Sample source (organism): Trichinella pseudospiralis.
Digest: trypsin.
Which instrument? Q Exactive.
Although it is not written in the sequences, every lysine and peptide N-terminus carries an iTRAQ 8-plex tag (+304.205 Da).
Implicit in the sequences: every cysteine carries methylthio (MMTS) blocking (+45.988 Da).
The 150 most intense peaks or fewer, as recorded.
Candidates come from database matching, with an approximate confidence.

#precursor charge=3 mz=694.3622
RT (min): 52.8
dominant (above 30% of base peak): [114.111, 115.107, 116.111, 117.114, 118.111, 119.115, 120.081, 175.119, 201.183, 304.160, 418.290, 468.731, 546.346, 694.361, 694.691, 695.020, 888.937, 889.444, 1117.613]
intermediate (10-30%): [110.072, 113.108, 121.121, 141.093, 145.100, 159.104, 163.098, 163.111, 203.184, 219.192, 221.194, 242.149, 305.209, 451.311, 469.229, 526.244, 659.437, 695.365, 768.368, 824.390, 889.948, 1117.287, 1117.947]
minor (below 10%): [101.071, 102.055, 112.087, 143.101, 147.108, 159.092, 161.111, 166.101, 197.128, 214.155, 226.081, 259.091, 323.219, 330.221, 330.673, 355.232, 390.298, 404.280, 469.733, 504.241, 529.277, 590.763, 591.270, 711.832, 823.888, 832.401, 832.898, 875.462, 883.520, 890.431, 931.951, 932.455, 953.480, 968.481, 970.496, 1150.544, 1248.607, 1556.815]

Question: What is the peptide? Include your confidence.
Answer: IQLLEEDFERAEER 99%

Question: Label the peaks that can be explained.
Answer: 101.07 imm Q, 102.06 imm E, 112.09 imm R-NH3, 113.11 reporter, 114.11 reporter, 115.11 reporter, 116.11 reporter, 117.11 reporter, 118.11 reporter, 119.12 reporter, 121.12 reporter, 175.12 y1, 304.16 y2, 330.67 y5(2+), 355.23 internal QLL, 390.30 a1, 418.29 b1, 468.73 y7(2+), 469.23 y7(2+)+i, 469.73 y7(2+)+2i, 504.24 y4, 526.24 y8(2+), 546.35 b2, 590.76 y9(2+), 591.27 y9(2+)+i, 659.44 b3, 694.36 p(3+), 694.69 p(3+)+i, 695.02 p(3+)+2i, 711.83 y11(2+), 768.37 y12(2+), 823.89 y13-NH3(2+), 824.39 y13-NH3(2+)+i, 832.40 y13(2+), 832.90 y13(2+)+i

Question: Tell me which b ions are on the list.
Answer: b1, b2 and b3.

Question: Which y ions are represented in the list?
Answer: y1, y2, y4, y5, y7, y8, y9, y11, y12 and y13.